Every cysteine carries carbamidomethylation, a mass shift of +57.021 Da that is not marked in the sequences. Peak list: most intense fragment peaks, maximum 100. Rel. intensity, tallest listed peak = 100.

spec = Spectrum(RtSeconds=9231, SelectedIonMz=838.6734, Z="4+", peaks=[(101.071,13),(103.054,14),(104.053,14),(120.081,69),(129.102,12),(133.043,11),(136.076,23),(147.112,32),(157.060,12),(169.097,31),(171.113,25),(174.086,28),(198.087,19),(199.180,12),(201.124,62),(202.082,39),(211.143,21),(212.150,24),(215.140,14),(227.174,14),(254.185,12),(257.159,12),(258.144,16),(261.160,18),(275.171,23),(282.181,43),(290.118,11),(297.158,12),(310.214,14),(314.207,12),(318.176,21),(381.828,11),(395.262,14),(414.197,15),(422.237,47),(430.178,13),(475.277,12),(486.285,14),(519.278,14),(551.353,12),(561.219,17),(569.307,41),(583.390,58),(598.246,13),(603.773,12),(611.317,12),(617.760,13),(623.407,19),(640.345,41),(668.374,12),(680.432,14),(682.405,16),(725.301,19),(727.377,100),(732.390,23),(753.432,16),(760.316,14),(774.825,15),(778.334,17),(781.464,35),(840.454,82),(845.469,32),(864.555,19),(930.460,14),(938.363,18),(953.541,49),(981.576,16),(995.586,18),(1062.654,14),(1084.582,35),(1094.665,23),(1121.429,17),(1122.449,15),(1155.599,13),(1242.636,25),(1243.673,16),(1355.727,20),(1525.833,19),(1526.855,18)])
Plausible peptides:
#1 NSPSTQYCNSIQSVFLGILSAMLISAFFQK, secure, 99%
PTMs: only the fixed ones
Elemental formula: C151H235N37O45S2
Theoretical neutral mass: 3350.6679 Da
Matched intensity: 54%
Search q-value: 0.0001
Source protein: B-lymphocyte antigen CD20 (Ms4a1, P19437)
Taxon: Mus musculus
Observed mass: 3350.664 Da
Stretches of unproven order: N1-S2, P3-Y7, N9-L16, G17-I18, L19-A21
Fragment ions:
| m/z | ion |
|---|---|
| 147.112 | y1 |
| 275.171 | y2 |
| 422.237 | y3 |
| 569.307 | y4 |
| 640.345 | y5 |
| 727.377 | y6 |
| 840.454 | y7 |
| 953.541 | y8 |
| 1084.582 | y9 |
| 1355.727 | y12 |
| 1525.833 | y14 |
| 202.082 | b2 |
| 778.334 | b7 |
| 938.363 | b8 |
| 129.102 | y1-H2O |
| 257.159 | y2-H2O |
| 258.144 | y2-NH3 |
| 598.246 | b6-NH3 |
| 760.316 | b7-H2O |
| 1121.429 | b10-H2O |
| 174.086 | a2 |
| 171.113 | internal-LG |
| 199.180 | internal-IL-CO |
| 201.124 | internal-SI |
| 227.174 | internal-IL |
| 261.160 | internal-FL |
| 290.118 | internal-SAM |
| 314.207 | internal-ILS |
| 414.197 | internal-PSTQ |
| 101.071 | immonium Q |
| 104.053 | immonium M |
| 120.081 | immonium F |
| 133.043 | immonium C(cam) |
| 136.076 | immonium Y |

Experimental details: Organism of origin: Mus musculus. Experimental condition: genotype: wild type; material: spleen; extract: integral membrane fraction (carbonate-extracted); time: adult. Protein cleavage by trypsin.